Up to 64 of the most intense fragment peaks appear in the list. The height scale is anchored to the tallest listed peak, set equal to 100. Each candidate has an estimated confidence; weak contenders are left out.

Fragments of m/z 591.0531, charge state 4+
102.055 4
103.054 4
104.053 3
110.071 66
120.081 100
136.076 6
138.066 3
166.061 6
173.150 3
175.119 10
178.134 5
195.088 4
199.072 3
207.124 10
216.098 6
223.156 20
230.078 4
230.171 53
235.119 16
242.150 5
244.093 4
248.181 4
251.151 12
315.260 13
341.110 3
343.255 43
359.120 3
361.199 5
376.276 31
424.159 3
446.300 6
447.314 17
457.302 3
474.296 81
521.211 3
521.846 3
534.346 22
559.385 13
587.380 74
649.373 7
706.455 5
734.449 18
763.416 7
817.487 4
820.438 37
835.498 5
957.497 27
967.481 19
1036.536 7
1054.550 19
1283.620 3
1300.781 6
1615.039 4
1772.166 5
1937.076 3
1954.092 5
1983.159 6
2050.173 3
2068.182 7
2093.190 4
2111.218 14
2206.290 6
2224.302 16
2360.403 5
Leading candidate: (tmt)-IMLFTNEDNPHGNDSAK(tmt) [99%]
Mods: a TMT 6/10/11-plex tag on the N-terminus and a TMT 6/10/11-plex tag on K17; Calculated mass: 2360.1836 Da; Precursor error: -0.1 ppm; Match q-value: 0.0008; Protein: X-ray repair cross-complementing protein 6 (XRCC6, P12956); Protein positions: 166-182; Observed mass: 2360.183 Da; Residues whose order the peaks leave open: N6-E7, D8-N9
Interpreted peaks: 376.28 y(1)+; 447.31 y(2)+; 534.35 y(3)+; 649.37 y(4)+; 763.42 y(5)+; 820.44 y(6)+; 957.50 y(7)+; 1054.55 y(8)+; 1283.62 y(10)+; 343.26 b(1)+; 474.30 b(2)+; 587.38 b(3)+; 734.45 b(4)+; 835.50 b(5)+; 1036.54 y(8)-H2O+; 817.49 b(5)-H2O+; 315.26 a(1)+; 446.30 a(2)+; 559.39 a(3)+; 706.46 a(4)+; 195.09 internal HG; 207.12 internal PH-CO; 216.10 internal TN; 230.08 internal DN; 235.12 internal PH; 244.09 internal NE; 341.11 internal NED-H2O; 359.12 internal NED; 424.16 internal HGND; 521.21 internal PHGND; 102.06 imm. E; 104.05 imm. M; 110.07 imm. H; 120.08 imm. F; 230.17 tag ion

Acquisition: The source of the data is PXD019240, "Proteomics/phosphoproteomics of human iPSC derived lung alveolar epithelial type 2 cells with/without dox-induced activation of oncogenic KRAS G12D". Biological source: Homo sapiens. Conditions of this sample: strain: iPSC line with NKX2-1 GFP and SFTPC tdTomato reporters; material: iPSC-derived alveolar epithelial type 2 cells; genotype: doxycycline-inducible KRAS G12D in AAVS1; extract: whole proteome; tmt mix: doxycycline vs vehicle. Proteins were subjected to digestion with trypsin. Note that the instrument was Q Exactive HF-X. Fragment m/z values are singly charged equivalents where a charge could be assigned, and as recorded otherwise.